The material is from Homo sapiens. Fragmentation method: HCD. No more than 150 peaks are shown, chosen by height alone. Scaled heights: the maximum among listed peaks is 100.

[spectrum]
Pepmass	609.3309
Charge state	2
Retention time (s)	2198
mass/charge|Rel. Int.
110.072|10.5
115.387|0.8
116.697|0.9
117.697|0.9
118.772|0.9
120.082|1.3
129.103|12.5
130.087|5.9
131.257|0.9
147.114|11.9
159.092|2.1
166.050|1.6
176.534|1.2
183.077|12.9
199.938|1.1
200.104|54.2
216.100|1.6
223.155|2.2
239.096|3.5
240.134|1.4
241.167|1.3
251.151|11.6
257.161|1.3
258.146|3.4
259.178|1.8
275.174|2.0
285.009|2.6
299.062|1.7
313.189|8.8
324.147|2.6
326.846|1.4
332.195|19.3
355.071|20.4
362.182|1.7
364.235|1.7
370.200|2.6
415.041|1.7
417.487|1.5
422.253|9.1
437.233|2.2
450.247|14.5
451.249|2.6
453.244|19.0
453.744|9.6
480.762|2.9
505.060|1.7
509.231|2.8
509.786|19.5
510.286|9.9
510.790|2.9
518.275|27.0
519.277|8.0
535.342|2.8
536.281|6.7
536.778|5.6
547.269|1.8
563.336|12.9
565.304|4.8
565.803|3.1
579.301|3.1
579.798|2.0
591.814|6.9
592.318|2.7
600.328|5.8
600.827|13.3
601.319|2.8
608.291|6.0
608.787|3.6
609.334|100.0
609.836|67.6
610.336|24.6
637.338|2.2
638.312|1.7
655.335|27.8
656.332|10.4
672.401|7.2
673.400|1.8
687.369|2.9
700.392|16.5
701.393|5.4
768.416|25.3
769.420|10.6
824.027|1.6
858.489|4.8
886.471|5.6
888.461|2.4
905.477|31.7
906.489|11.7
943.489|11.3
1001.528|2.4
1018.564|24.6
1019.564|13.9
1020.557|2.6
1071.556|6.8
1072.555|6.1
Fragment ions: 110.072 is imm. H, 129.103 is y(1)-H2O, 130.087 is y(1)-NH3, 147.114 is y(1), 159.092 is imm. W, 183.077 is b(2)-NH3, 200.104 is b(2), 223.155 is internal LH-CO, 251.151 is internal LH, 257.161 is y(2)-H2O, 258.146 is y(2)-NH3, 275.174 is y(2), 313.189 is b(3), 324.147 is internal HW, 332.195 is y(3), 364.235 is internal LHL, 422.253 is a(4), 437.233 is internal LHW, 450.247 is b(4), 451.249 is b(4) 13C, 453.244 is y(7)^2, 453.744 is y(7)^2 13C, 509.231 is internal HWGQ, 509.786 is y(8)^2, 510.286 is y(8)^2 13C, 510.790 is y(8)^2 13C2, 518.275 is y(4), 519.277 is y(4) 13C, 536.281 is b(9)^2, 536.778 is b(9)^2 13C, 563.336 is b(5), 565.304 is y(9)-NH3^2, 565.803 is y(9)-NH3^2 13C, 600.328 is p-H2O^2, 600.827 is p-NH3^2, 609.334 is p^2, 609.836 is p^2 13C, 610.336 is p^2 13C2, 638.312 is y(5)-NH3, 655.335 is y(5), 672.401 is a(6), 673.400 is a(6) 13C, 700.392 is b(6), 701.393 is b(6) 13C, 768.416 is y(6), 769.420 is y(6) 13C, 886.471 is b(7), 905.477 is y(7), 943.489 is b(8), 1001.528 is y(8)-NH3, 1018.564 is y(8), 1019.564 is y(8) 13C, 1071.556 is b(9), 1072.555 is b(9) 13C
Match: AQLHLHWGQK 99%
Formula: C56H84N18O13
Calculated mass: 1216.6465 Da
Share of listed intensity explained: 85%
Bond coverage: 8 of 9
Source protein: Carbonic anhydrase 14 (CA14, Q9ULX7)
Residues: 106-115
Organism: Homo sapiens
Neutral mass: 1216.647 Da
Stretches of unproven order: A1-Q2